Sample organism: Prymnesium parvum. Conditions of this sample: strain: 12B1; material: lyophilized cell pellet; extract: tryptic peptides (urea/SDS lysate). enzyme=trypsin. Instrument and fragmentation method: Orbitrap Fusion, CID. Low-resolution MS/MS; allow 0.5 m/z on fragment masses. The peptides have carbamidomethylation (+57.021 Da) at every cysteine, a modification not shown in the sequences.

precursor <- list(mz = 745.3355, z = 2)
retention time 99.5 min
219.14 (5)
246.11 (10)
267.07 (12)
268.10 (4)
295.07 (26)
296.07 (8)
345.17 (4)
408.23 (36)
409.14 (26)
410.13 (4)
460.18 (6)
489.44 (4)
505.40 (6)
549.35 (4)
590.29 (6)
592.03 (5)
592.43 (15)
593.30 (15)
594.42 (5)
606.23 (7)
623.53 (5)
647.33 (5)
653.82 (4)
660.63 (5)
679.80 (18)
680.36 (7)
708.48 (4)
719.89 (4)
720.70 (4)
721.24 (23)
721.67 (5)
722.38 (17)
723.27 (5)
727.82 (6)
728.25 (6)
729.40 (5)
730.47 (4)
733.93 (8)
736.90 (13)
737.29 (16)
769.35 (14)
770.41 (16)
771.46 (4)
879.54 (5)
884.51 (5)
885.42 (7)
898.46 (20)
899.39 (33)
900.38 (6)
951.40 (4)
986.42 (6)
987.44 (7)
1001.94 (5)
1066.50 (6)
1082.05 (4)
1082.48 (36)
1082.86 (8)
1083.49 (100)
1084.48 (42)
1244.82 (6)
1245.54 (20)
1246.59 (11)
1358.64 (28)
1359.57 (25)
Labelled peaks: 246.11 y2, 267.07 a2, 295.07 b2, 345.17 y3, 408.23 b3, 592.43 y5, 606.23 b5, 721.24 y6, 737.29 precursor-NH3++, 769.35 b6, 884.51 y7, 898.46 b7, 1082.48 y9
Proposed sequence: YMIPTYESCVLN [very strong, 98%]
PTMs: only the fixed ones | Chemical formula: C66H100N14O21S2 | Monoisotopic mass: 1488.6629 Da | Precursor error: -4.3 ppm | Share of listed intensity explained: 28% | Protein: Uncharacterized protein (AB1Y20_007605, A0AB34IVV2) | Organism: Prymnesium parvum | Measured neutral mass: 1488.656 Da | Order not shown by the fragments: Y1-M2, P4-T5, S8-C9, L11-N12